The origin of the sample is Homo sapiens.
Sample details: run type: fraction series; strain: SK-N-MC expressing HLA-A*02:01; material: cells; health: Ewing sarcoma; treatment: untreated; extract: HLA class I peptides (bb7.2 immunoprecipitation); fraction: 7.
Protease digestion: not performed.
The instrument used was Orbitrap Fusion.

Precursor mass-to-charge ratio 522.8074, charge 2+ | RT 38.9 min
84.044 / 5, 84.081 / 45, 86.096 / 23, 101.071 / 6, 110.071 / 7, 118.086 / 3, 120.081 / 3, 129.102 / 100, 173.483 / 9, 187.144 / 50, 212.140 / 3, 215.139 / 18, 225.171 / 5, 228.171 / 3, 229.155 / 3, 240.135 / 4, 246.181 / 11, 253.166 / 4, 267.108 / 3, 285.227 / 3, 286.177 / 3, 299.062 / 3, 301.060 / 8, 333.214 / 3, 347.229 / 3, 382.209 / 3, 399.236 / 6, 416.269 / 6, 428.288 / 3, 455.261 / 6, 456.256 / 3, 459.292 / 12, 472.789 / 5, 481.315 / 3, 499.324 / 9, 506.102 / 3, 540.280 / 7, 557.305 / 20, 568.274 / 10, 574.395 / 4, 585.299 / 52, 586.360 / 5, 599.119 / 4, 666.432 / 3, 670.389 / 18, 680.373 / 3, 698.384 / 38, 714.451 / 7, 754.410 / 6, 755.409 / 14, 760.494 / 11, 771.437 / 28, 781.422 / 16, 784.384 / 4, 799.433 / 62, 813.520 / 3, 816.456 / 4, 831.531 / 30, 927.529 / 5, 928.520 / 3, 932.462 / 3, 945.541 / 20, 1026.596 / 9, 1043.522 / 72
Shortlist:
1. RLEGELTKV (99%)
Modifications: none | Chemical formula: C45H81N13O15 | Monoisotopic mass: 1043.5975 Da | Precursor error: +2.6 ppm | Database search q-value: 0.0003 | From protein: Spliceosome associated factor 3, U4/U6 recycling protein (SART3, Q15020) | Location: 123-131 | Observed mass: 1043.600 Da | Residues the ladder does not order: R1-E3
Interpreted peaks: 84.044 = imm. E-H2O, 84.081 = imm. K-NH3, 86.096 = imm. L/I, 118.086 = y1, 228.171 = y2-H2O, 229.155 = y2-NH3, 246.181 = y2, 253.166 = b2-NH3, 286.177 = y5-H2O(2+), 347.229 = y3, 382.209 = b3-NH3, 399.236 = b3, 455.261 = b8-H2O(2+), 456.256 = b4, 557.305 = a5, 568.274 = b5-NH3, 585.299 = b5, 670.389 = a6, 680.373 = b6-H2O, 698.384 = b6, 771.437 = a7, 781.422 = b7-H2O, 799.433 = b7, 927.529 = b8
Probably co-isolated: TLASVKISKV/2 at m/z 523.34, with 215.139 = b2, 333.214 = y3, 574.395 = y5, 760.494 = y7, 831.531 = y8